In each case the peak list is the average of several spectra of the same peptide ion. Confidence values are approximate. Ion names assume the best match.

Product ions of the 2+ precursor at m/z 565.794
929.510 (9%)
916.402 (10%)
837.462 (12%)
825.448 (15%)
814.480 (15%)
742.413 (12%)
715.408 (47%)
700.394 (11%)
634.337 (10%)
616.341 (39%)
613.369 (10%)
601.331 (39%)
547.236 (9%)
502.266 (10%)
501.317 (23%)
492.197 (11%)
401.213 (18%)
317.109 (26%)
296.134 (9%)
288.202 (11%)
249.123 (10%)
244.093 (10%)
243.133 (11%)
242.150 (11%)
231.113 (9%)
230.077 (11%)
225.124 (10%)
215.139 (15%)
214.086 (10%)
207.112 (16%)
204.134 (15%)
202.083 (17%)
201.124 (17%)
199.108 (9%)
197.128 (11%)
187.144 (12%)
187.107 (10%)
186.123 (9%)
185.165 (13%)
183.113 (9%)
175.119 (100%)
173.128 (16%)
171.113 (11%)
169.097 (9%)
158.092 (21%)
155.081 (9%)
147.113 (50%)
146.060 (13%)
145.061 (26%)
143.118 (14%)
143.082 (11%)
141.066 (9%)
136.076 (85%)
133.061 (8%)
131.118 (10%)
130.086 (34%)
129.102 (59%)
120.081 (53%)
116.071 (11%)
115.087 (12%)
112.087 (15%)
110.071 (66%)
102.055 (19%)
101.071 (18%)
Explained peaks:
175.119 y_1 +R
501.317 y_4 +QVV
616.341 y_5 +D
715.408 y_6 +V
814.480 y_7 +V
929.510 y_8 +D
145.061 b_2 +SG
202.083 b_3 +G
317.109 b_4 +D
158.092 y_1-NH3
230.077 internal-GGD
101.071 imm(Q)
112.087 imm(R-NH3)
Putative IDs:
#1 SGGDVVDQVVR, almost certain
Matched intensity: 29%; Bond coverage: 7 of 10; Protein match: UvrABC system protein B (uvrB, P0A8F8); Residues whose order the peaks leave open: S1-G2, Q8-V10

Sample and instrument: In terms of species, the sample is from Escherichia coli. Fragment ions were generated by HCD.